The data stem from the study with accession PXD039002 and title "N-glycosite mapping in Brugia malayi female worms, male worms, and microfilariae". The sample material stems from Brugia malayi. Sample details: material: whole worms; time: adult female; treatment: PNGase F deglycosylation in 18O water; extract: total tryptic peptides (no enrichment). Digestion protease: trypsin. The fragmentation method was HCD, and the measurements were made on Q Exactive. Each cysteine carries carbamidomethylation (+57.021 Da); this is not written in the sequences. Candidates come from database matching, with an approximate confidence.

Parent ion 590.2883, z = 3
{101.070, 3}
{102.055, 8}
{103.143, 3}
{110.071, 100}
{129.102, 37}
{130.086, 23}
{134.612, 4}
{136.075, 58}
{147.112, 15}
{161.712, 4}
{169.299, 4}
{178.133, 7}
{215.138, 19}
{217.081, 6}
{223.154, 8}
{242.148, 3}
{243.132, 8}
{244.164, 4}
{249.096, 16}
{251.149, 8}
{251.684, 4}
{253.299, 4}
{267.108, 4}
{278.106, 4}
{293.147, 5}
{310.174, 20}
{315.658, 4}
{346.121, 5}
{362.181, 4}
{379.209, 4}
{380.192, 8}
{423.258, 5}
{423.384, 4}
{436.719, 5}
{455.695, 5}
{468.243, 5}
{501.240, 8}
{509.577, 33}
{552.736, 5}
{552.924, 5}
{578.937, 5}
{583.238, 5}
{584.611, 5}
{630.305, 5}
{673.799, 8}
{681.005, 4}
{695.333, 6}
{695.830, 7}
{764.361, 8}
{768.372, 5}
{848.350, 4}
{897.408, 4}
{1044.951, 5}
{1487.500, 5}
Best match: IEHLQNHESEEIYK (very high)
Mods: none | Precursor error: +0.2 ppm | Cleavages seen: 7 of 13 | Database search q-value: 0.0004 | Protein match: Importin subunit alpha (bma-ima-3, A0A0K0JBS4) | Location: 461-474 | Taxon: Brugia malayi | Precursor neutral mass: 1767.843 Da | Order not shown by the fragments: I1-E2, L4-H7, S9-E11
Fragment ions:
{101.070, 3} "imm(Q)"
{102.055, 8} "imm(E)"
{103.143, 3} "?"
{110.071, 100} "imm(H)"
{129.102, 37} "y1-18"
{130.086, 23} "y1-17"
{134.612, 4} "?"
{136.075, 58} "imm(Y)"
{147.112, 15} "y1"
{161.712, 4} "?"
{169.299, 4} "?"
{178.133, 7} "?"
{215.138, 19} "a2"
{217.081, 6} "ES internal"
{223.154, 8} "HL-28 internal"
{242.148, 3} "LQ internal"
{243.132, 8} "b2"
{244.164, 4} "?"
{249.096, 16} "EH-18 internal"
{251.149, 8} "HL internal"
{251.684, 4} "?"
{253.299, 4} "?"
{267.108, 4} "EH internal"
{278.106, 4} "?"
{293.147, 5} "y2-17"
{310.174, 20} "y2"
{315.658, 4} "?"
{346.121, 5} "ESE internal"
{362.181, 4} "b3-18"
{379.209, 4} "HLQ internal"
{380.192, 8} "b3"
{423.258, 5} "y3"
{423.384, 4} "?"
{436.719, 5} "b7(2+)"
{455.695, 5} "?"
{468.243, 5} "?"
{501.240, 8} "b8(2+)"
{509.577, 33} "y12(3+)"
{552.736, 5} "?"
{552.924, 5} "?"
{578.937, 5} "?"
{583.238, 5} "?"
{584.611, 5} "p-17(3+)"
{630.305, 5} "?"
{673.799, 8} "b11(2+)"
{681.005, 4} "?"
{695.333, 6} "y11(2+)"
{695.830, 7} "y11(2+)+i"
{764.361, 8} "?"
{768.372, 5} "y6"
{848.350, 4} "?"
{897.408, 4} "y7"
{1044.951, 5} "?"
{1487.500, 5} "?"